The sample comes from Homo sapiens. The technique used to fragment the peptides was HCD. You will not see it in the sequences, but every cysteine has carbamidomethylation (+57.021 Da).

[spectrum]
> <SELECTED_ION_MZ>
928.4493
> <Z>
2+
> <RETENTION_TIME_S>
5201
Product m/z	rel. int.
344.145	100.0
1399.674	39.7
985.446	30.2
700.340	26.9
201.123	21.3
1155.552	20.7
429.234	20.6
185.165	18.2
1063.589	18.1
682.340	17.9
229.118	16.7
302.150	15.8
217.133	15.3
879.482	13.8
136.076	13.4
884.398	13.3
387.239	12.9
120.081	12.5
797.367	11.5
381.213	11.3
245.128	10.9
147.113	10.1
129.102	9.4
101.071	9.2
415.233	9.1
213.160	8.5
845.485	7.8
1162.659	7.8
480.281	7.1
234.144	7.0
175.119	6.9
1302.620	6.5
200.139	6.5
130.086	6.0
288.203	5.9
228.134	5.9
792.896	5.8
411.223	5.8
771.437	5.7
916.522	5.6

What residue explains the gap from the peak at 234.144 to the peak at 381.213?
The spacing comes out at 147.069. That corresponds to phenylalanine (F), residue mass 147.068.

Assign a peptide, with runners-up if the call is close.
IDDIPFGITSN[Deamidated]SDVFSK [firm, 99%]

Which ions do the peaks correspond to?
mz,ion
120.081,immonium F
129.102,y1-H2O
130.086,y1-NH3
147.113,y1
201.123,a2
217.133,int PF-CO
229.118,b2
234.144,y2
245.128,int PF
302.150,int PFG
344.145,b3
381.213,y3
415.233,int IPFG
480.281,y4
682.340,y6
700.340,y13^2+
797.367,y7
884.398,y8
985.446,y9
1155.552,y11
1302.620,y12
1399.674,y13
Looks chimeric with: YGQCWVFAGTLNTALR, charge 2, m/z 928.96; its peaks: y1 175.119, y2 288.203, y8 845.485, y9 916.522, y10 1063.589, y11 1162.659